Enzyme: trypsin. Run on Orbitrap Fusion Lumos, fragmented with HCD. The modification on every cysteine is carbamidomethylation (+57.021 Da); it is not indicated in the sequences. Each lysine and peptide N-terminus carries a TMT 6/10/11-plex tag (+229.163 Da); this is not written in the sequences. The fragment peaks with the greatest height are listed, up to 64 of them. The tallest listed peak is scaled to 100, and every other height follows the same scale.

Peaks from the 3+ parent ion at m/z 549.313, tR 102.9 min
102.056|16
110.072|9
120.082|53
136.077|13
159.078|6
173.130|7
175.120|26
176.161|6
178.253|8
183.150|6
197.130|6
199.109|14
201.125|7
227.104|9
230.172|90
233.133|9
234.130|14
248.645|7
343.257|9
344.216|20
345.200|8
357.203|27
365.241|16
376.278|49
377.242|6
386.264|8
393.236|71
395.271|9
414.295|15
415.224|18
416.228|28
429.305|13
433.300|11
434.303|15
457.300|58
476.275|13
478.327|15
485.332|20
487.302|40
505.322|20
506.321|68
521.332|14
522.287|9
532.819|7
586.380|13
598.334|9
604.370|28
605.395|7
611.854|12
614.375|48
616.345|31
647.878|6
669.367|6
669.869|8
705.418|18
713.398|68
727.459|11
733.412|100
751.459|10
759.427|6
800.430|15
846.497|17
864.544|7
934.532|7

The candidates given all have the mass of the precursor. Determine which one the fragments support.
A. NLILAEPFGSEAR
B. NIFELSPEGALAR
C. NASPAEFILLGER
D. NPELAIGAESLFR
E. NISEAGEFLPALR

Option: B; peptide: NIFELSPEGALAR.

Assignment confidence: 99%
Peak annotations: 733.412 = b4, 230.172 = whole tag, 713.398 = y7, 457.300 = b2, 120.082 = imm. F, 487.302 = y5, 616.345 = y6, 604.370 = b3, 357.203 = y7²⁺, 175.120 = y1, 344.216 = b1, 705.418 = a4, 846.497 = b5, 102.056 = imm. E, 800.430 = y8, 429.305 = a2, 598.334 = y6-H2O